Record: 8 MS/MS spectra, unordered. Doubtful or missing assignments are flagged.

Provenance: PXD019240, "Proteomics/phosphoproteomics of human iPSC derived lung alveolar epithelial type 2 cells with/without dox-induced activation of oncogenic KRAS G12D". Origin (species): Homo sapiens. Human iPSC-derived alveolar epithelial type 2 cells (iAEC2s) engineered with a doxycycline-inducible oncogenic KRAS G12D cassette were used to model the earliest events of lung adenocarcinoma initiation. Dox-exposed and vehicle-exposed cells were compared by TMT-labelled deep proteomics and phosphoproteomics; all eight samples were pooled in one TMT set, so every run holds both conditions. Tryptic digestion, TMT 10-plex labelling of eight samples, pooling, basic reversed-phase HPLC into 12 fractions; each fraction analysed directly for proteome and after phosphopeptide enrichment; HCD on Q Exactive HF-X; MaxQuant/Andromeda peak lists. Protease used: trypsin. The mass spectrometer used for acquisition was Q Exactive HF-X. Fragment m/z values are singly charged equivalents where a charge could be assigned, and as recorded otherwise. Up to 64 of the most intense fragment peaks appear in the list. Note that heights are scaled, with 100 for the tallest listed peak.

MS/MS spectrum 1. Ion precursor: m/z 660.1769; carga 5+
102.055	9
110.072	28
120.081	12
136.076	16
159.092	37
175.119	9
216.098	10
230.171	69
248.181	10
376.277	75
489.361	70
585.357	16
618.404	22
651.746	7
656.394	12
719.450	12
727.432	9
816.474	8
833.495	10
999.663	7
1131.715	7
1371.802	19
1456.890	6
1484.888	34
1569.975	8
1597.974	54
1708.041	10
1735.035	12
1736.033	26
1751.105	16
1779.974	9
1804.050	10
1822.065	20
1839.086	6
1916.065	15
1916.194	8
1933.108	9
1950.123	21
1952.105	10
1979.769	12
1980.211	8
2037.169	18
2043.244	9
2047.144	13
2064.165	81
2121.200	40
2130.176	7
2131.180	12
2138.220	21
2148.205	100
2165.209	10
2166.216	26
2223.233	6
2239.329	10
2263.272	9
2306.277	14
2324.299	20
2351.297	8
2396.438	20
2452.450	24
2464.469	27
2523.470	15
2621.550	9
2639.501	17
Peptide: [+229.1629]-RLEQEK[+229.1629]ELLHSQNTWLNTELK[+229.1629] (prob. 99%)
Mods: a TMT 6/10/11-plex tag on the N-terminus, a TMT 6/10/11-plex tag on K6 and a TMT 6/10/11-plex tag on K21
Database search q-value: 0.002
Precursor neutral mass: 3295.848 Da
What each peak is: 376.277 y1+; 489.361 y2+; 618.404 y3+; 719.450 y4+; 833.495 y5+; 1371.802 b7+; 1484.888 b8+; 1597.974 b9+; 1735.035 b10+; 1822.065 b11+; 1950.123 b12+; 2064.165 b13+; 2165.209 b14+; 2351.297 b15+; 816.474 y5-NH3+; 1804.050 b11-H2O+; 1933.108 b12-NH3+; 2047.144 b13-NH3+; 2148.205 b14-NH3+; 1456.890 a8+; 1569.975 a9+; 216.098 int. SQ; 102.055 imm(E); 110.072 imm(H); 159.092 imm(W); 230.171 tag ion

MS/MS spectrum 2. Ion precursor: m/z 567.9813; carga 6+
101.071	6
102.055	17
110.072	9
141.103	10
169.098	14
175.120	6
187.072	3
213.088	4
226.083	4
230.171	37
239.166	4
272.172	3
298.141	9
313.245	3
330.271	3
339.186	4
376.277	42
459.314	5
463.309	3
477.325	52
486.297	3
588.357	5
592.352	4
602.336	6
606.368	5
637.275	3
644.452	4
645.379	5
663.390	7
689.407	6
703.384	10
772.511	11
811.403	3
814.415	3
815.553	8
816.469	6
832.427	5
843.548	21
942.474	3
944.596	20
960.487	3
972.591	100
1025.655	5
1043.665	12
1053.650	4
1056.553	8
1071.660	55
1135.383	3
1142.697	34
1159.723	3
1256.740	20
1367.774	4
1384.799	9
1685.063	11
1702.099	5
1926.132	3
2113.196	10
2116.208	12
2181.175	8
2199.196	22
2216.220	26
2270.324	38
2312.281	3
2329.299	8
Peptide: [+229.1629]-GK[+229.1629]QAEVANQETK[+229.1629]EDLPAENGETK[+229.1629] (prob. 99%)
Mods: a TMT 6/10/11-plex tag on the N-terminus, a TMT 6/10/11-plex tag on K2, a TMT 6/10/11-plex tag on K12 and a TMT 6/10/11-plex tag on K23
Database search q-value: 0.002
Precursor neutral mass: 3401.844 Da
What each peak is: 376.277 y1+; 477.325 y2+; 239.166 y2++; 606.368 y3+; 663.390 y4+; 644.452 b2+; 772.511 b3+; 843.548 b4+; 972.591 b5+; 1071.660 b6+; 1142.697 b7+; 1256.740 b8+; 1384.799 b9+; 2216.220 b14+; 2329.299 b15+; 459.314 y2-H2O+; 588.357 y3-H2O+; 645.379 y4-H2O+; 960.487 y7-NH3+; 1056.553 y8-H2O+; 1053.650 b6-H2O+; 1367.774 b9-NH3+; 2199.196 b14-NH3+; 2312.281 b15-NH3+; 815.553 a4+; 944.596 a5+; 1043.665 a6+; 141.103 int. PA-CO; 169.098 int. PA; 187.072 int. GE; 298.141 int. PAE; 602.336 int. K[+229.1629]ED; 703.384 int. TK[+229.1629]ED; 101.071 imm(Q); 102.055 imm(E); 230.171 tag ion

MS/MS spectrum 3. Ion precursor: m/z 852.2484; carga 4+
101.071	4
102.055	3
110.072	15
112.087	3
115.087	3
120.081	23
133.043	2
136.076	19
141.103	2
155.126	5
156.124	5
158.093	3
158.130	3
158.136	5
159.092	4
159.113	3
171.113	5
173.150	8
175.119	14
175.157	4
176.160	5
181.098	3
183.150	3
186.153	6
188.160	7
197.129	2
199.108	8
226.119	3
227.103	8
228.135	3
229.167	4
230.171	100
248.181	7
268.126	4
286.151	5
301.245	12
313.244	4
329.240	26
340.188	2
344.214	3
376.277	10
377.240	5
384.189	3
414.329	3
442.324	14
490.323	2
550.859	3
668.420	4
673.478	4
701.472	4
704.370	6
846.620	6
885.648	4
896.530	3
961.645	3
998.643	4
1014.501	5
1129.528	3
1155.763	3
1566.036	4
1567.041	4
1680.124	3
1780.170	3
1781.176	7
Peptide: [+229.1629]-NK[+229.1629]PLSPIK[+229.1629]LTPTSVLDYFGTGSVQR (prob. 90%)
Mods: a TMT 6/10/11-plex tag on the N-terminus, a TMT 6/10/11-plex tag on K2 and a TMT 6/10/11-plex tag on K8
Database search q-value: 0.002
Precursor neutral mass: 3404.964 Da
What each peak is: 175.119 y1+; 704.370 y7+; 1014.501 y9+; 1129.528 y10+; 344.214 b1+; 701.472 b2+; 998.643 b5+; 1566.036 b8+; 1780.170 b10+; 158.093 y1-NH3+; 286.151 y2-NH3+; 673.478 a2+; 101.071 imm(Q); 112.087 imm(R-NH3); 120.081 imm(F); 136.076 imm(Y); 230.171 tag ion; 1567.041 b8+ 13C

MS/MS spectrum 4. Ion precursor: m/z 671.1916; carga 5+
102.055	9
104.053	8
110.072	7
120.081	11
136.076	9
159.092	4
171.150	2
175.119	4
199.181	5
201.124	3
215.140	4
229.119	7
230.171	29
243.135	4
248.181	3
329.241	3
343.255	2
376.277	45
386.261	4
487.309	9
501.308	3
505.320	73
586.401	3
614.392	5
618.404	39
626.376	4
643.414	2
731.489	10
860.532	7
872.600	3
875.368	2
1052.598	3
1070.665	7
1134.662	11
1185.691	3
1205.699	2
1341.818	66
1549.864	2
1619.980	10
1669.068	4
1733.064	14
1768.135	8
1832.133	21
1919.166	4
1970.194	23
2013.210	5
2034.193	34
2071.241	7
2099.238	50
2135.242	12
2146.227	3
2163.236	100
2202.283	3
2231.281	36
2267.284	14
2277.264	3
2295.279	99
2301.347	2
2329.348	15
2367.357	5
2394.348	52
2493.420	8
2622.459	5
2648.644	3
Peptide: [+229.1629]-LK[+229.1629]ATM[+15.9949]DAGK[+229.1629]LVSDEMVVELIEK[+229.1629] (prob. 99%)
Mods: a TMT 6/10/11-plex tag on the N-terminus, a TMT 6/10/11-plex tag on K2, oxidation on M5, a TMT 6/10/11-plex tag on K9 and a TMT 6/10/11-plex tag on K22
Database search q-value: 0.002
Precursor neutral mass: 3350.922 Da
What each peak is: 376.277 y1+; 505.320 y2+; 618.404 y3+; 731.489 y4+; 860.532 y5+; 343.255 b1+; 872.600 b4+; 1134.662 b6+; 1205.699 b7+; 1619.980 b9+; 1733.064 b10+; 1832.133 b11+; 1919.166 b12+; 2034.193 b13+; 2163.236 b14+; 487.309 y2-H2O+; 1070.665 b6-CH4SO+; 1669.068 b10-CH4SO+; 1768.135 b11-CH4SO+; 1970.194 b13-CH4SO+; 2099.238 b14-CH4SO+; 2146.227 b14-NH3+; 2277.264 b15-NH3+; 2329.348 b16-CH4SO+; 2135.242 a14+; 201.124 int. VE-CO; 215.140 int. EL-CO; 229.119 int. VE; 243.135 int. EL; 102.055 imm(E); 104.053 imm(M); 230.171 tag ion

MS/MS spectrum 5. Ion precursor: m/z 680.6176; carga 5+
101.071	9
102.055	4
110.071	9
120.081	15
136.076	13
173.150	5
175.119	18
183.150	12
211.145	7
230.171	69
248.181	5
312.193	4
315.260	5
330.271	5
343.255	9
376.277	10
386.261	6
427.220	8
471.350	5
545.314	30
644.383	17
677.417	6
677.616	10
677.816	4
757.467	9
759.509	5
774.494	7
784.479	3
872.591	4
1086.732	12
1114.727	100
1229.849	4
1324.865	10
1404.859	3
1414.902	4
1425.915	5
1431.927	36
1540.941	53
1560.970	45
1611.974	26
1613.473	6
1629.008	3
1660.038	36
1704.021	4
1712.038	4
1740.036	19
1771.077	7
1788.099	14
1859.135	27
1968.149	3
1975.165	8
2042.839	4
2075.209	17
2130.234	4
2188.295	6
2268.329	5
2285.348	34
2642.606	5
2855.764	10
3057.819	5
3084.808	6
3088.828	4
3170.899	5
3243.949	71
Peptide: [+229.1629]-LSDVLK[+229.1629]PLTDAQVEAMK[+229.1629]LGAVK[+229.1629]R (prob. 99%)
Mods: a TMT 6/10/11-plex tag on the N-terminus, a TMT 6/10/11-plex tag on K6, a TMT 6/10/11-plex tag on K17 and a TMT 6/10/11-plex tag on K22
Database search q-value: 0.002
Precursor neutral mass: 3398.052 Da
What each peak is: 175.119 y1+; 759.509 y5+; 872.591 y6+; 1229.849 y7+; 1431.927 y9+; 1560.970 y10+; 1660.038 y11+; 1788.099 y12+; 1859.135 y13+; 2075.209 y15+; 2188.295 y16+; 2285.348 y17+; 2642.606 y18+; 343.255 b1+; 545.314 b3+; 644.383 b4+; 757.467 b5+; 1114.727 b6+; 1324.865 b8+; 1425.915 b9+; 1540.941 b10+; 1611.974 b11+; 1740.036 b12+; 1968.149 b14+; 1414.902 y9-NH3+; 1771.077 y12-NH3+; 2268.329 y17-NH3+; 315.260 a1+; 1086.732 a6+; 1712.038 a12+; 183.150 int. PL-CO; 211.145 int. PL; 312.193 int. PLT; 427.220 int. PLTD; 471.350 int. LK[+229.1629]; 101.071 imm(Q); 102.055 imm(E); 230.171 tag ion

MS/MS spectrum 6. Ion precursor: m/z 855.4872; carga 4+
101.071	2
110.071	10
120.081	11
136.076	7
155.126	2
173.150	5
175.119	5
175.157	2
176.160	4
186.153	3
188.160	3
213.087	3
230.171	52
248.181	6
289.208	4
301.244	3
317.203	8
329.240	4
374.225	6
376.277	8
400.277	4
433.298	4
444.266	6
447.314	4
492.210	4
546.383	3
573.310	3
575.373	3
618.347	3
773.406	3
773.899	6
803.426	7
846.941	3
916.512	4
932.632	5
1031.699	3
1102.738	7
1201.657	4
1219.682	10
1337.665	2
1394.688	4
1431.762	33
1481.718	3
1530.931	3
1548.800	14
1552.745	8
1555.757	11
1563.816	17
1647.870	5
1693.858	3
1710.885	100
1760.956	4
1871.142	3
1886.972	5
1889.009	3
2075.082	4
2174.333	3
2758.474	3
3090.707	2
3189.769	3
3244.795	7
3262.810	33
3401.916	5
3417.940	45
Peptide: [+229.1629]-VDELTC[+57.0215]EK[+229.1629]DVLQGELEAVK[+229.1629]QAK[+229.1629] (prob. 99%)
Mods: a TMT 6/10/11-plex tag on the N-terminus, carbamidomethylation on C6, a TMT 6/10/11-plex tag on K8, a TMT 6/10/11-plex tag on K19 and a TMT 6/10/11-plex tag on K22
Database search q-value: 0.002
Precursor neutral mass: 3417.920 Da
What each peak is: 376.277 y1+; 447.314 y2+; 575.373 y3+; 932.632 y4+; 1031.699 y5+; 1102.738 y6+; 1530.931 y10+; 1871.142 y13+; 3090.707 y21+; 329.240 b1+; 444.266 b2+; 573.310 b3+; 1548.800 b9+; 1647.870 b10+; 1760.956 b11+; 1889.009 b12+; 2075.082 b14+; 301.244 a1+; 101.071 imm(Q); 230.171 tag ion

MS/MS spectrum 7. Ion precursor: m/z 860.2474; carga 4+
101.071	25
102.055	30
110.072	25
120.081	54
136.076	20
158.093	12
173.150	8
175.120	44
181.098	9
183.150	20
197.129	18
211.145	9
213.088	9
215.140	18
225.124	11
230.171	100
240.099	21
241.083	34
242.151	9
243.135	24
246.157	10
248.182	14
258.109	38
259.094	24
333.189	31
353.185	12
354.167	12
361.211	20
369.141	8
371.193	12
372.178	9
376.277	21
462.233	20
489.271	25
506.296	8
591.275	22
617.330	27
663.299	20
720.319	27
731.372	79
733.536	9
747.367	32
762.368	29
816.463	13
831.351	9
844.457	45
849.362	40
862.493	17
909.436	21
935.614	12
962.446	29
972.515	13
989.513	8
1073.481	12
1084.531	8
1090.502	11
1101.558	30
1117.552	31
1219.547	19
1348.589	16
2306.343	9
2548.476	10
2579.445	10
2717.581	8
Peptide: [+229.1629]-VLGFSEPTVVTAALNC[+57.0215]VGK[+229.1629]GMDK[+229.1629]K[+229.1629] (prob. 60%); alternatively something unlisted (prob. 40%)
Precursor neutral mass: 3436.960 Da
What each peak is: 376.277 y1+; 733.536 y2+; 862.493 b6+; 102.055 imm(E); 120.081 imm(F); 230.171 tag ion

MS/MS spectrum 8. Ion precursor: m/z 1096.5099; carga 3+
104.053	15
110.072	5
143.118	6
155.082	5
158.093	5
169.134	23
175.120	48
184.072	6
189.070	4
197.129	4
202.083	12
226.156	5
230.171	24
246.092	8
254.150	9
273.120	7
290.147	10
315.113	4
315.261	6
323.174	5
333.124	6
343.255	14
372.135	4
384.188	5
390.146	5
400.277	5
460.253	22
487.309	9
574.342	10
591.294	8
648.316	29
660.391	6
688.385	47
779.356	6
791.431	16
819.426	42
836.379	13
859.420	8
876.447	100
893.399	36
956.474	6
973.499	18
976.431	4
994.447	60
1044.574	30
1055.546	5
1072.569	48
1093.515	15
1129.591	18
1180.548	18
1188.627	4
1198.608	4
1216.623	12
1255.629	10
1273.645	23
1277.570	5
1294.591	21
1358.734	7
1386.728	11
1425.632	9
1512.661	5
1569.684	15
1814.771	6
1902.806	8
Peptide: [+229.1629]-IGSSNMGPVGSGISGGMGSMNSVTGGMGMGLDR (prob. 99%)
Mods: a TMT 6/10/11-plex tag on the N-terminus
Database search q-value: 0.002
Precursor neutral mass: 3286.508 Da
What each peak is: 175.120 y1+; 290.147 y2+; 460.253 y4+; 591.294 y5+; 648.316 y6+; 779.356 y7+; 836.379 y8+; 893.399 y9+; 994.447 y10+; 1093.515 y11+; 1180.548 y12+; 1294.591 y13+; 1425.632 y14+; 1512.661 y15+; 1569.684 y16+; 1814.771 y19+; 343.255 b1+; 400.277 b2+; 487.309 b3+; 574.342 b4+; 688.385 b5+; 819.426 b6+; 876.447 b7+; 973.499 b8+; 1072.569 b9+; 1129.591 b10+; 1216.623 b11+; 1273.645 b12+; 1386.728 b13+; 158.093 y1-NH3+; 273.120 y2-NH3+; 976.431 y10-H2O+; 1277.570 y13-NH3+; 859.420 b7-NH3+; 956.474 b8-NH3+; 1055.546 b9-NH3+; 1198.608 b11-H2O+; 1255.629 b12-H2O+; 315.261 a1+; 660.391 a5+; 791.431 a6+; 1044.574 a9+; 1188.627 a11+; 1358.734 a13+; 155.082 int. GP; 169.134 int. PV-CO; 184.072 int. SN-H2O; 189.070 int. MG; 197.129 int. PV; 202.083 int. SN; 246.092 int. NM; 254.150 int. GPV; 315.113 int. SNM-H2O; 333.124 int. SNM; 390.146 int. SNMG; 104.053 imm(M); 230.171 tag ion